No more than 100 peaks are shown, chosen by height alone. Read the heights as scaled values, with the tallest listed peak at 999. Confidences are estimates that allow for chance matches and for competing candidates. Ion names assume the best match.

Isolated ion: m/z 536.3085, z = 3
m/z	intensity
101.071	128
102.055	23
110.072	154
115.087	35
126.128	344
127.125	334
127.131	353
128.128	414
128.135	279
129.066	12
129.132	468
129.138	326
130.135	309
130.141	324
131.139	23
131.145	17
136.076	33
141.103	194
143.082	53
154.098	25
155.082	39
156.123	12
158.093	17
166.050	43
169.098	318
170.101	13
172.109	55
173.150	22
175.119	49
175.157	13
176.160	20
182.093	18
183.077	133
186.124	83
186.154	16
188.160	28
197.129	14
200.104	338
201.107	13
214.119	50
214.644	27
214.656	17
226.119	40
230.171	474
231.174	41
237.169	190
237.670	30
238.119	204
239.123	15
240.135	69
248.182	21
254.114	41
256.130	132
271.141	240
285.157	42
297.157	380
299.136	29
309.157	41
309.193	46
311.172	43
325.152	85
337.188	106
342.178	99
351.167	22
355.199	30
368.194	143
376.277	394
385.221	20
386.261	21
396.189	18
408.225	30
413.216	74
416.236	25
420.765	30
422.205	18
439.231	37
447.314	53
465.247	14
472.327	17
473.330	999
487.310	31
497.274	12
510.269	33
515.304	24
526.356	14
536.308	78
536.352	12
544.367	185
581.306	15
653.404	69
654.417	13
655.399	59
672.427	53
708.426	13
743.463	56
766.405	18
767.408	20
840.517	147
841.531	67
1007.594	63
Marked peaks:
Imm-Q	101.071
int AA-CO	115.087
tag reporter	126.128
tag reporter	127.125
tag reporter	127.131
tag reporter	128.128
tag reporter	128.135
tag reporter	129.132
tag reporter	129.138
tag reporter	130.135
tag reporter	130.141
tag reporter	131.139
tag reporter	131.145
int AP-CO	141.103
int AA	143.082
int AP	169.098
int AP 13C	170.101
a2	172.109
b2-H2O	182.093
b2-NH3	183.077
int VP	197.129
b2	200.104
b2 13C	201.107
int AAA	214.119
whole tag	230.171
whole tag 13C	231.174
y2++	237.169
y2++ 13C	237.670
int PAS-H2O	238.119
int PAS-H2O 13C	239.123
int AAP	240.135
b3-NH3	254.114
int PAS	256.130
b3	271.141
int PAQ	297.157
int AAAP	311.172
b4-NH3	325.152
b4	342.178
int PASV	355.199
int PAQA	368.194
y1	376.277
a5	385.221
b5-NH3	396.189
b5	413.216
y6++	420.765
int PAQAP	465.247
y2	473.330
b6	510.269
y3-H2O	526.356
parent+++	536.308
y3	544.367
b7	581.306
y4-H2O	654.417
y4-NH3	655.399
y4	672.427
y5	743.463
b9	767.408
y6	840.517
Candidates, best first:
1) AQAAAPASVPAQAPK[TMT6plex], very strong, 99%
Mods: a TMT 6/10/11-plex tag on K15; Molecular formula: C68[13C]4H120N19[15N]O21; Monoisotopic mass: 1605.9041 Da; Matched intensity: 86%; Bond coverage: 12 of 14; Source protein: Large ribosomal subunit protein eL29 (RPL29, P47914); Position in protein: 135-149; Species: Homo sapiens; Neutral mass: 1605.904 Da

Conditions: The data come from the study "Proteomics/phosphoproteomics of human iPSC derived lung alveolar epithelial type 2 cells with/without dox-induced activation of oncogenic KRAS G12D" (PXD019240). Origin (species): Homo sapiens. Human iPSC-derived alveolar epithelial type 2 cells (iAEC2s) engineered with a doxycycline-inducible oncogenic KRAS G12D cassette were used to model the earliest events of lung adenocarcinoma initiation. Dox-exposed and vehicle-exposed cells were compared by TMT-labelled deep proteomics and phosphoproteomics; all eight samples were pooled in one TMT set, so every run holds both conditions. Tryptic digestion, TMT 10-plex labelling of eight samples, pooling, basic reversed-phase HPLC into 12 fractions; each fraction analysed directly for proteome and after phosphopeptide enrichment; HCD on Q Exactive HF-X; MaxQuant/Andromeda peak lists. Sample details: strain: iPSC line with NKX2-1 GFP and SFTPC tdTomato reporters; material: iPSC-derived alveolar epithelial type 2 cells; genotype: doxycycline-inducible KRAS G12D in AAVS1; extract: whole proteome; tmt mix: doxycycline vs vehicle. Protein cleavage by trypsin. MS used: Q Exactive HF-X. Fragments with a clear isotope pattern were recalculated as singly charged ions.